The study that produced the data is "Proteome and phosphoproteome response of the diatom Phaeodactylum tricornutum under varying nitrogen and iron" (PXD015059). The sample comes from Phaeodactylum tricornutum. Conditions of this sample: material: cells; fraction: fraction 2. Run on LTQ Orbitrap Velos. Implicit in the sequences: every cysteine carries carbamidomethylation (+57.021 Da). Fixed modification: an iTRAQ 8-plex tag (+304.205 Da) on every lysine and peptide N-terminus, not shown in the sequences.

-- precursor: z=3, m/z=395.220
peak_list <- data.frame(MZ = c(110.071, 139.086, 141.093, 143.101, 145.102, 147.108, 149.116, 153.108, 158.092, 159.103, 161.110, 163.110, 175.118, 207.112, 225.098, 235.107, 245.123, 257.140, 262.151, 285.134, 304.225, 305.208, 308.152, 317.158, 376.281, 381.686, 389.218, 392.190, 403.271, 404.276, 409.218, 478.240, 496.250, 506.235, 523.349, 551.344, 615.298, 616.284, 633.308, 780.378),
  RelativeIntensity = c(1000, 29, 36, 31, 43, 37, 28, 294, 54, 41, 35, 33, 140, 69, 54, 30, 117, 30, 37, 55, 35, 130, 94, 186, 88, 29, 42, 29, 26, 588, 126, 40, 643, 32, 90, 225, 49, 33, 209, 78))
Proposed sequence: VFHSFSR (prob. 0.99)
Modified residues: only the fixed ones
Theoretical neutral mass: 1182.6452 Da
Bonds covered: 6 of 6
Order taken from the database: none
Fragment ions:
m/z 110.071: imm H
m/z 158.092: y1-NH3
m/z 175.118: y1
m/z 207.112: int(SF-CO)
m/z 225.098: int(HS)
m/z 235.107: int(SF)
m/z 245.123: y2-NH3
m/z 257.140: int(FH-CO)
m/z 262.151: y2
m/z 285.134: int(FH)
m/z 305.208: intact tag
m/z 308.152: y5-H2O++
m/z 317.158: y5++
m/z 376.281: a1
m/z 381.686: y6-H2O++
m/z 389.218: precursor-H2O+++
m/z 392.190: y3-NH3
m/z 404.276: b1
m/z 409.218: y3
m/z 478.240: y4-H2O
m/z 496.250: y4
m/z 523.349: a2
m/z 551.344: b2
m/z 615.298: y5-H2O
m/z 616.284: y5-NH3
m/z 633.308: y5
m/z 780.378: y6